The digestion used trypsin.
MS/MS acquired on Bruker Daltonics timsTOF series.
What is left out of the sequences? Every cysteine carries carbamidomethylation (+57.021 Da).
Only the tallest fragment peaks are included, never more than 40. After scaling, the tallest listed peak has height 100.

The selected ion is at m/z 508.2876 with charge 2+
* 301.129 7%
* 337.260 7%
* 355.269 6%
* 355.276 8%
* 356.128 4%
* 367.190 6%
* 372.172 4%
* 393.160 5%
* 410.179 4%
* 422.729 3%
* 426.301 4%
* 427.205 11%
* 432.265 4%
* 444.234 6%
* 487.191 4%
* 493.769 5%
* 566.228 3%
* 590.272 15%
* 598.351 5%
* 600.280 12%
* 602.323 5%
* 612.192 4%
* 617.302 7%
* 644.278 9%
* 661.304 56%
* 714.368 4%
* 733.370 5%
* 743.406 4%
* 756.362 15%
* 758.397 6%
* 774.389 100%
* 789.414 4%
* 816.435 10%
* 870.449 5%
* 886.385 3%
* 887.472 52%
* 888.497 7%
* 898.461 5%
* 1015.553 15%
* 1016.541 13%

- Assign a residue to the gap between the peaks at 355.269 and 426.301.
  A residue mass of 71.037, that of alanine (A), matches the observed gap of 71.032.

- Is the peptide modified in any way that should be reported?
  Negative.

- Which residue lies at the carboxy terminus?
  It is arginine (R).

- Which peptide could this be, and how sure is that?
  KLLAYHDR (confident)

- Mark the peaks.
  - 301.129: internal-YH
- 337.260: b3-18
- 355.269: b3
- 410.179: y3-17
- 426.301: b4
- 427.205: y3
- 444.234: y7^2
- 487.191: internal-AYHD
- 590.272: y4
- 644.278: y5-17
- 661.304: y5
- 774.389: y6
- 870.449: y7-17
- 887.472: y7

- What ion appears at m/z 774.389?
  m/z 774.389, ion y6, the last 6 residues (LAYHDR), charge 1+.

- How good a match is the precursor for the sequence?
  theoretical_mz=508.2878; error=-0.4 ppm.